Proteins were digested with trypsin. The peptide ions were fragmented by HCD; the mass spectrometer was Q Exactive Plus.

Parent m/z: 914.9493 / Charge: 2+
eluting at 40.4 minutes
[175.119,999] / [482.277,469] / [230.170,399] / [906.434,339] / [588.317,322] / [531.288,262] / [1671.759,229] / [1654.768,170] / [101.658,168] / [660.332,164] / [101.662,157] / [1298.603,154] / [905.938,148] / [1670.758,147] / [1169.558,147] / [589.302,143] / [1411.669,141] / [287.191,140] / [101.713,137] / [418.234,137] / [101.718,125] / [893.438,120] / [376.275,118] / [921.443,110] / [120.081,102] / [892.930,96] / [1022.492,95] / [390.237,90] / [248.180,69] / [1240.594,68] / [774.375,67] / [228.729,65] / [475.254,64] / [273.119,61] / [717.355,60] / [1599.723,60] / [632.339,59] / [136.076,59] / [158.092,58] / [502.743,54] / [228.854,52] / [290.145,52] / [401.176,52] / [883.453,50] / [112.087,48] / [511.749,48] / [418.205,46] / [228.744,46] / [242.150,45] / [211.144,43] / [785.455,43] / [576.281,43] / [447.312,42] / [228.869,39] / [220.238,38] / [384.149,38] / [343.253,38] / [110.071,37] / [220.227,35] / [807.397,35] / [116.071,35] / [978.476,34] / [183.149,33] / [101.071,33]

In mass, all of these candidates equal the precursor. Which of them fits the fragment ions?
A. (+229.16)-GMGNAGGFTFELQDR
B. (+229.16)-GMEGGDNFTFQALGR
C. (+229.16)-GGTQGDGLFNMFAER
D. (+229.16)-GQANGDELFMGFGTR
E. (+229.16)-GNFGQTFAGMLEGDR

Candidate A: (+229.16)-GMGNAGGFTFELQDR. The matched b and y ions number 17 for A, 5 for B, 3 for C, 3 for D and 6 for E.

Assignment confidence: 99%
Interpreted peaks: 175.119: y1; 230.170: whole tag; 906.434: precursor-NH3^2; 531.288: y4; 1654.768: b14; 660.332: b5; 1298.603: b11; 905.938: precursor-H2O^2; 1169.558: b10; 287.191: b1; 418.234: b2; 921.443: b8; 120.081: imm(F); 1022.492: b9; 390.237: a2; 1240.594: y11; 774.375: b7; 475.254: b3; 273.119: y2-NH3; 717.355: b6; 632.339: a5; 158.092: y1-NH3; 290.145: y2; 401.176: y3-NH3; 112.087: imm(R-NH3); 418.205: y3; 242.150: LQ internal; 576.281: y10-H2O^2; 807.397: y6; 101.071: imm(Q)